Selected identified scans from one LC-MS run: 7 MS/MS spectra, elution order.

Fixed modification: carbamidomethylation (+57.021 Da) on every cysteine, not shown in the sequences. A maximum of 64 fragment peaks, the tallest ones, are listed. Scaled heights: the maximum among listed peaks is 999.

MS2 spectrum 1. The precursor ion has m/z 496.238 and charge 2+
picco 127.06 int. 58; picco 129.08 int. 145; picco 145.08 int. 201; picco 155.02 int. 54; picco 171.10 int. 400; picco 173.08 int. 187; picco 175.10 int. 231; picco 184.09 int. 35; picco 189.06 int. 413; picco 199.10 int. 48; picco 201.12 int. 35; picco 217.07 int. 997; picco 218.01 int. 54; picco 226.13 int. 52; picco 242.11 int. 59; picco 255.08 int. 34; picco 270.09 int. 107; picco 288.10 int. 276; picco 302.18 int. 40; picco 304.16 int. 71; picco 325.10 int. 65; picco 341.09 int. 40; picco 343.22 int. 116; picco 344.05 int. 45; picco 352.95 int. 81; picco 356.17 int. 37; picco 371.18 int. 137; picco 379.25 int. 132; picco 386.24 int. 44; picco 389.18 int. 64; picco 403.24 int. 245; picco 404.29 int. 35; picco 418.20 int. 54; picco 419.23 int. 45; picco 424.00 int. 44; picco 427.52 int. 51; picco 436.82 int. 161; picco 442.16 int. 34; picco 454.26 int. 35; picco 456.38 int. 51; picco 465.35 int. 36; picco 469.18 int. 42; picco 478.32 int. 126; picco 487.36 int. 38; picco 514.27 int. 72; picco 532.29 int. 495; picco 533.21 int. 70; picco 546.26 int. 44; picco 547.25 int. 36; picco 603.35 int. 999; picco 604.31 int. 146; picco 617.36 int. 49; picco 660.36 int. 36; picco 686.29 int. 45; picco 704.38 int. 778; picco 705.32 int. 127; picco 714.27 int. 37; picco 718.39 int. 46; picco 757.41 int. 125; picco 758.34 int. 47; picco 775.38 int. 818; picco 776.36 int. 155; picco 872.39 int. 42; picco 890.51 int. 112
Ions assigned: y1+ 175.10, a2+ 189.06, b2-H2O+ 199.10, b2+ 217.07, b3-H2O+ 270.09, b3+ 288.10, y5++ 302.18, y2+ 304.16, y6++ 352.95, b4-H2O+ 371.18, y7-H2O++ 379.25, y3-NH3+ 386.24, b4+ 389.18, y3+ 403.24, y3+ isotope 404.29, y8-H2O++ 436.82, b5-H2O+ 442.16, parent-H2O++ 487.36, y4-H2O+ 514.27, y4+ 532.29, y4+ isotope 533.21, y5+ 603.35, y5+ isotope 604.31, a7+ 660.36, y6-H2O+ 686.29, y6+ 704.38, y6+ isotope 705.32, y7-H2O+ 757.41, y7+ 775.38, y7+ isotope 776.36, y8-H2O+ 872.39, y8+ 890.51
Best match: TDATAEVER
Certainty: firm, 99%
Alternative assignments: -
Explained intensity: 75%; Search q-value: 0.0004

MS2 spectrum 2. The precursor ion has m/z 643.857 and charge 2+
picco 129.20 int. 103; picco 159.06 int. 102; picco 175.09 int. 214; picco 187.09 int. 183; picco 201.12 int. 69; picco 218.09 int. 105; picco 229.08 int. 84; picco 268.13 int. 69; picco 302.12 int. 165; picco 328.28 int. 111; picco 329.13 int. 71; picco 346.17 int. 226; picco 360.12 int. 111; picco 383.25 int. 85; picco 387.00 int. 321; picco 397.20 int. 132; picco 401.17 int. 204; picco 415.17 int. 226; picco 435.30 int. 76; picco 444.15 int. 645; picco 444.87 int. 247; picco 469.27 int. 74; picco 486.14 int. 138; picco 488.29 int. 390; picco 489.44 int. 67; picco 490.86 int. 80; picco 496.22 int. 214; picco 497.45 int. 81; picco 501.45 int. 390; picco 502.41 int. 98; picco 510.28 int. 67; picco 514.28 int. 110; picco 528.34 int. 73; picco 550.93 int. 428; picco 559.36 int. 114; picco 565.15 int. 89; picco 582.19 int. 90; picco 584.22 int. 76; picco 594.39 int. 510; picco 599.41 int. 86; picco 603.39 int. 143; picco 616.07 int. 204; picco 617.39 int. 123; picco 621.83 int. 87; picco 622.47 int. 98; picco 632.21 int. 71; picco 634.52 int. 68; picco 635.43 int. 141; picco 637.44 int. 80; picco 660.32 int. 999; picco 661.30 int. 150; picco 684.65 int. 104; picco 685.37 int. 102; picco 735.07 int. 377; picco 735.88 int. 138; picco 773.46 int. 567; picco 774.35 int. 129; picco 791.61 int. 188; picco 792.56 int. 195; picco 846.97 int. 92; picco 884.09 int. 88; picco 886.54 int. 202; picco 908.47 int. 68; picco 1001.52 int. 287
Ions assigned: a2+ 159.06, y1+ 175.09, b2+ 187.09, b3-H2O+ 268.13, y3+ 360.12, b4-H2O+ 383.25, y7++ 387.00, b4+ 401.17, y8++ 444.15, y4+ 488.29, y4+ isotope 489.44, b5-H2O+ 496.22, y9++ 501.45, b5+ 514.28, y10++ 550.93, y11++ 594.39, a6+ 599.41, y5+ 603.39, y6+ 660.32, y6+ isotope 661.30, y7+ 773.46, y7+ isotope 774.35, y8+ 886.54, y9+ 1001.52
Best match: VSVDLIGDKANR
Certainty: firm, 99%
Alternative assignments: -
Explained intensity: 58%; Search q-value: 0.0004

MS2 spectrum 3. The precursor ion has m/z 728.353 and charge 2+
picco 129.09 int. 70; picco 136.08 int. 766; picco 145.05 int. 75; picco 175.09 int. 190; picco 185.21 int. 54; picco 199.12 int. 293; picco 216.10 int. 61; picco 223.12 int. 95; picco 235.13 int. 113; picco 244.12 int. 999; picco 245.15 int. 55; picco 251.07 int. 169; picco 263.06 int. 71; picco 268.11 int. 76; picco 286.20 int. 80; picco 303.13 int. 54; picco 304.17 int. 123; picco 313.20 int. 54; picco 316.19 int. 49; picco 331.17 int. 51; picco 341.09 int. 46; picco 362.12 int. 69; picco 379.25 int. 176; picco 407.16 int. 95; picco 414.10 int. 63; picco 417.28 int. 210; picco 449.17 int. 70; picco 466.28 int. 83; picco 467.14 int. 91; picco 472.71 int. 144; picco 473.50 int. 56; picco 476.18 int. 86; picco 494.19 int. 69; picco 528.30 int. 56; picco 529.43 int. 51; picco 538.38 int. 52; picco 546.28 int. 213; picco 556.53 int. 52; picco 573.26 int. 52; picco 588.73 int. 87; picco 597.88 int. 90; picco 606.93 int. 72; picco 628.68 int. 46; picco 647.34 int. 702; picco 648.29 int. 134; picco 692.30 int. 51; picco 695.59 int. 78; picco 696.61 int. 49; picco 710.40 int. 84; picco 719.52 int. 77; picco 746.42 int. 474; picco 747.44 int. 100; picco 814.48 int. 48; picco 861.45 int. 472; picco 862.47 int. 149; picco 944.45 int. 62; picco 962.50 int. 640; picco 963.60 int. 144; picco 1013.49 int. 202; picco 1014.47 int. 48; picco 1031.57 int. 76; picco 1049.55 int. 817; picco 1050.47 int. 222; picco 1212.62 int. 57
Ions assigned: immonium Y 136.08, b2+ 145.05, y1+ 175.09, a3+ 216.10, b3+ 244.12, y2-H2O+ 286.20, y2+ 304.17, a4+ 379.25, b4+ 407.16, y3+ 417.28, a5+ 466.28, y8-H2O++ 472.71, b5-H2O+ 476.18, b5+ 494.19, y4-H2O+ 528.30, y4+ 546.28, y10-H2O++ 597.88, y10++ 606.93, y5+ 647.34, y5+ isotope 648.29, b7-H2O+ 692.30, b7+ 710.40, parent-H2O++ 719.52, y6+ 746.42, y6+ isotope 747.44, y7+ 861.45, y7+ isotope 862.47, y8-H2O+ 944.45, y8+ 962.50, y8+ isotope 963.60, y9-H2O+ 1031.57, y9+ 1049.55, y9+ isotope 1050.47, y10+ 1212.62
Best match: SGVYSTDVTELER
Certainty: firm, 99%
Alternative assignments: -
Explained intensity: 77%; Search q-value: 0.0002

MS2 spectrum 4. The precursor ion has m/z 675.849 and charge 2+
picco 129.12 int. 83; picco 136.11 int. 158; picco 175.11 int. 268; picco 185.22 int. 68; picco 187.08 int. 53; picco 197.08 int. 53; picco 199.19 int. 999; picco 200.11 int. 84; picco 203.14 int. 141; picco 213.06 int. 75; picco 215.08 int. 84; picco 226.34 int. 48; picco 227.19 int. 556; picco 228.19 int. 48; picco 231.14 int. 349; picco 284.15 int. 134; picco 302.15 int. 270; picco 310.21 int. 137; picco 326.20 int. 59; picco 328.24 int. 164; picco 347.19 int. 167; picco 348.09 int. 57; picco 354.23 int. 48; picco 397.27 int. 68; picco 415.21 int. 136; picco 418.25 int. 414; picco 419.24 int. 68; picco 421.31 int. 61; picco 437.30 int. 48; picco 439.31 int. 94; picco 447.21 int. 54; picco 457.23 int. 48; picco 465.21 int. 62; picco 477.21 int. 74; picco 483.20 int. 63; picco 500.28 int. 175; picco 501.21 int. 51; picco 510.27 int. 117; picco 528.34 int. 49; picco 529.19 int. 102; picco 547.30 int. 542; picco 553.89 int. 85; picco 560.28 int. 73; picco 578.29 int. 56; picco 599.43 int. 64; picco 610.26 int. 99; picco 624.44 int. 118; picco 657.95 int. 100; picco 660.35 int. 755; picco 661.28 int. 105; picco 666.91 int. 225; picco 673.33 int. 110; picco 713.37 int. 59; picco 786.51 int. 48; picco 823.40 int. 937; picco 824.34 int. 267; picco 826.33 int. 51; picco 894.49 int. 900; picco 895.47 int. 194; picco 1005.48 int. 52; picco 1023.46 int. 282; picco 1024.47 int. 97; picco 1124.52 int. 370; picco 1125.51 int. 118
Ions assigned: immonium Y 136.11, y1+ 175.11, a2+ 199.19, b2+ 227.19, b3-H2O+ 310.21, b3+ 328.24, y3+ 347.19, y4+ 418.25, y4+ isotope 419.24, b4-H2O+ 439.31, b4+ 457.23, a5+ 500.28, b5-H2O+ 510.27, b5+ 528.34, y5-H2O+ 529.19, y5+ 547.30, y10-H2O++ 553.89, y6+ 660.35, y6+ isotope 661.28, parent-H2O++ 666.91, b6-H2O+ 673.33, b7-H2O+ 786.51, y7+ 823.40, y7+ isotope 824.34, y8+ 894.49, y8+ isotope 895.47, y9-H2O+ 1005.48, y9+ 1023.46, y9+ isotope 1024.47, y10+ 1124.52, y10+ isotope 1125.51
Best match: LLTEAYLEAGDR
Certainty: firm, 99%
Alternative assignments: -
Explained intensity: 75%; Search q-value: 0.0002

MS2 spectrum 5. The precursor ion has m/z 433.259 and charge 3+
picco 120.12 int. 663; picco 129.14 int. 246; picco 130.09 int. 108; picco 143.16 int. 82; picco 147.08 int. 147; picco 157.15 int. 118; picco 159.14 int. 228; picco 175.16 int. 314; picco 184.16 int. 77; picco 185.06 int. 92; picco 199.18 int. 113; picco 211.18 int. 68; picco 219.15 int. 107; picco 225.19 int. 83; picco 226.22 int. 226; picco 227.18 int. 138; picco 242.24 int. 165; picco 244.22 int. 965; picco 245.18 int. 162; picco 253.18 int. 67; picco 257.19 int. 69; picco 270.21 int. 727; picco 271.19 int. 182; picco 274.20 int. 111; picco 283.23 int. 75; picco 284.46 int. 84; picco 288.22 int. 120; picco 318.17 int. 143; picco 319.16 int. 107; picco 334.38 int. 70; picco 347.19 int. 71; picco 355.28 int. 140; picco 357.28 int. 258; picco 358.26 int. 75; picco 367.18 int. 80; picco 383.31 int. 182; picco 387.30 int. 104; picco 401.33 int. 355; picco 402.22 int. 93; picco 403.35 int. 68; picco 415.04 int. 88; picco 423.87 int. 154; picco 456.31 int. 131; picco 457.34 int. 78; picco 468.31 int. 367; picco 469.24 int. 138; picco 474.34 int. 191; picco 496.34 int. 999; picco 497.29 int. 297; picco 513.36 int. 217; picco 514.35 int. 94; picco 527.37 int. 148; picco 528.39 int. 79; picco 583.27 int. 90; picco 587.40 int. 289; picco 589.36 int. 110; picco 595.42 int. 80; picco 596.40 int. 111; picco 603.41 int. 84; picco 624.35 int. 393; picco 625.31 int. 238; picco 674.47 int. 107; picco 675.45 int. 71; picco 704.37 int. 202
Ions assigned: immonium F 120.12, a1+ or y1-H2O+ 129.14, y1+ 147.08, b3++ 184.16, y2-H2O+ 226.22, a2+ 242.24, y2+ 244.22, b2-NH3+ 253.18, b2+ 270.21, y3+ 357.28, y3+ isotope 358.26, b3+ 367.18, y4+ 456.31, a4+ 468.31, b4+ 496.34, b4+ isotope 497.29, y5+ 527.37, b5+ 624.35, y6+ 674.47
Best match: RLPEQFAVLPK
Certainty: firm, 99%
Alternative assignments: -
Explained intensity: 51%; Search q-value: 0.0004

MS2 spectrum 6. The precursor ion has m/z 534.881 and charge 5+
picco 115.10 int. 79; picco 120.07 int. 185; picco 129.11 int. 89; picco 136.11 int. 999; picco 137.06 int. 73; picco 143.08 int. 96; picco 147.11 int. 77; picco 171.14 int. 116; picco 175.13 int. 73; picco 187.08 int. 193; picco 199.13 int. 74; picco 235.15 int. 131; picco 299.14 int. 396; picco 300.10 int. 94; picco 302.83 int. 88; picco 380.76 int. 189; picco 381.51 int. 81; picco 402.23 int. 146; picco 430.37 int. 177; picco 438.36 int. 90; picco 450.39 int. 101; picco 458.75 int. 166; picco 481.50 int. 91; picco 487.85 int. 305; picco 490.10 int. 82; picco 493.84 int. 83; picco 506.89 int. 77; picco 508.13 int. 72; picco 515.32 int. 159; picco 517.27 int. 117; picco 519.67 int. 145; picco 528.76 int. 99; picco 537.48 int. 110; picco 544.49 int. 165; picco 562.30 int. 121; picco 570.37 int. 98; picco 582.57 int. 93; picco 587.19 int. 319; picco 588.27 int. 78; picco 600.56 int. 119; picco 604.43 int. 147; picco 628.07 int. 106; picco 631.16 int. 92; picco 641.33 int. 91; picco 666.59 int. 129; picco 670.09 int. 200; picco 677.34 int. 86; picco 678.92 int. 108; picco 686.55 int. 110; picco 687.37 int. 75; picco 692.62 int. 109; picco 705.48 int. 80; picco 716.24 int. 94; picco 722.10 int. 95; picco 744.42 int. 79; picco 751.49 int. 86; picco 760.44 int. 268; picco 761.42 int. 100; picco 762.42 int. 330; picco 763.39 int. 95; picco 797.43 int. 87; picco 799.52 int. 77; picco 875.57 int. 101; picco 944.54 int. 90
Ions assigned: immonium F 120.07, immonium Y 136.11, y1+ 175.13, a2+ 299.14, y5++ 302.83, y3+ 402.23, y8++ or y12-H2O+++ 438.36, y13+++ 490.10, y4+ 517.27, y5+ 604.43, y18+++ 692.62, y6+ 705.48, y7-H2O+ 744.42, y7+ 762.42, y7+ isotope 763.39, y8+ 875.57
Best match: YYVVAHEFGHHIQTLLGTSDKVR
Certainty: firm, 99%
Alternative assignments: -
Explained intensity: 35%; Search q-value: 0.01; From protein: Neutral zinc metallopeptidase (N4G62_07680, A0ABU5LQB0)

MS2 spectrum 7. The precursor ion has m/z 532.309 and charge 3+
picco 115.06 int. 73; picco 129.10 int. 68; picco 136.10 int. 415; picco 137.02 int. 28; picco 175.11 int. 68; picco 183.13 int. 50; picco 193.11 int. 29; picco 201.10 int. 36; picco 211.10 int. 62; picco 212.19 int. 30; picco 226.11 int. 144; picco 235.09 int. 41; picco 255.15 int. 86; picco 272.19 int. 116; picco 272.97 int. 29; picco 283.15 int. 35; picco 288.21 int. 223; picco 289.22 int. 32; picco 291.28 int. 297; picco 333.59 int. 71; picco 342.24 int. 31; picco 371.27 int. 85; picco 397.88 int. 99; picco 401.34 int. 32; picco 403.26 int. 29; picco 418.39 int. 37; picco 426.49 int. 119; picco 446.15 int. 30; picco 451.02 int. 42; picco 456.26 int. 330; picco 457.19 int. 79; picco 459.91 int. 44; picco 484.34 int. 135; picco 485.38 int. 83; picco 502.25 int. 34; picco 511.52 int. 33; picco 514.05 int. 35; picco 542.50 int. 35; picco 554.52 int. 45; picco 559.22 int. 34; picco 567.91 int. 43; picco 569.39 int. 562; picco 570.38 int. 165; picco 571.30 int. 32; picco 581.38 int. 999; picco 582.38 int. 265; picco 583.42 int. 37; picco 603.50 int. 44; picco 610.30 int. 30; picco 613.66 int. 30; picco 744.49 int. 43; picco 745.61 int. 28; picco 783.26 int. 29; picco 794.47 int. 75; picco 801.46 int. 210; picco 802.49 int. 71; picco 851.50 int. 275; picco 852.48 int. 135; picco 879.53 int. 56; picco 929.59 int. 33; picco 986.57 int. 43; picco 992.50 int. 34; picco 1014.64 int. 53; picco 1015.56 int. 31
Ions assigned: a1+ 129.10, immonium Y 136.10, y1+ 175.11, y2-NH3+ 255.15, y2+ 272.19, y5++ 291.28, y3+ 371.27, b7++ 397.88, y7++ 401.34, b8++ 426.49, b4+ 456.26, b4+ isotope 457.19, y4+ 484.34, y9++ 514.05, b5+ 569.39, y5+ 581.38, y5+ isotope 582.38, y6+ 744.49, b7+ 794.47, y7+ 801.46, y7+ isotope 802.49, b8+ 851.50, b8+ isotope 852.48, y8+ 929.59, b9+ 1014.64, b9+ isotope 1015.56
Best match: RLADLPQGYPLVPR
Certainty: firm, 99%
Alternative assignments: -
Explained intensity: 71%; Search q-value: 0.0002; From protein: Type II toxin-antitoxin system RelE/ParE family toxin (HKX05_05120, A0A7Y7QZX1)

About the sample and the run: Organisms in this study: Rhizobium sp. Leaf68 and Sphingomonas sp. Leaf257. The proteins had been digested by trypsin. These are HCD spectra acquired on Orbitrap Fusion. Fragments were measured at unit resolution, so match them within 0.5 m/z.